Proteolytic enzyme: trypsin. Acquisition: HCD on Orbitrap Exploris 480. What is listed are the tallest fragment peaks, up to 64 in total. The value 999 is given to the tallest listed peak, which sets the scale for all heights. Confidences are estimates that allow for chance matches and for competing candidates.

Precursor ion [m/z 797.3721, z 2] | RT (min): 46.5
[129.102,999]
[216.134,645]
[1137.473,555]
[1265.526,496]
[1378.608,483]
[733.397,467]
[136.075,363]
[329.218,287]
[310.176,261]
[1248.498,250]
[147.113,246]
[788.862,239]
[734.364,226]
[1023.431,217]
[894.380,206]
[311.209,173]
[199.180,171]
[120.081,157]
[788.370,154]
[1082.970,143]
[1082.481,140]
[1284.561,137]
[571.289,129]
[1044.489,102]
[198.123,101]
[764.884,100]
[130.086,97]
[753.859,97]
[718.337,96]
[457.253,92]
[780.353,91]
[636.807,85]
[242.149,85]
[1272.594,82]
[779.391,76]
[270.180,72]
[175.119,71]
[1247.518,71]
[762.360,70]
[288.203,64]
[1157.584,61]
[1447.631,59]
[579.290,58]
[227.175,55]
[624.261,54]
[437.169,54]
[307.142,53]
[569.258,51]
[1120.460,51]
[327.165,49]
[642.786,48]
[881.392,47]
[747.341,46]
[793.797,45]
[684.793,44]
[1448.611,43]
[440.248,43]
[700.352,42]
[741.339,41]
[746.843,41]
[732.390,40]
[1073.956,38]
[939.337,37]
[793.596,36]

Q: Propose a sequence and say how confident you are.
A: SKIQNEC(+57.02)YNFYK, confident

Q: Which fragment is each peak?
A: immonium F at 120.081, y1-18 at 129.102, y1-17 at 130.086, immonium Y at 136.075, y1 at 147.113, b2-18 at 198.123, b2 at 216.134, IQ internal at 242.149, y2 at 310.176, b3-18 at 311.209, b3 at 329.218, b4-17 at 440.248, b9^2+ at 569.258, y4 at 571.289, y9-18^2+ at 624.261, b10^2+ at 642.786, y11^2+ at 753.859, precursor-18^2+ at 788.370, precursor-17^2+ at 788.862, y6 at 894.380, y7 at 1023.431, b9-17 at 1120.460, y8 at 1137.473, y9-18 at 1247.518, y9-17 at 1248.498, y9 at 1265.526, b10 at 1284.561, y10 at 1378.608, b11 at 1447.631

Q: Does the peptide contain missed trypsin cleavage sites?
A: Missed cleavages: 1; C-terminal to K2.

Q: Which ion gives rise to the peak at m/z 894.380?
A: The ion at m/z 894.380 is y6, corresponding to the last 6 residues (CYNFYK), charge 1+.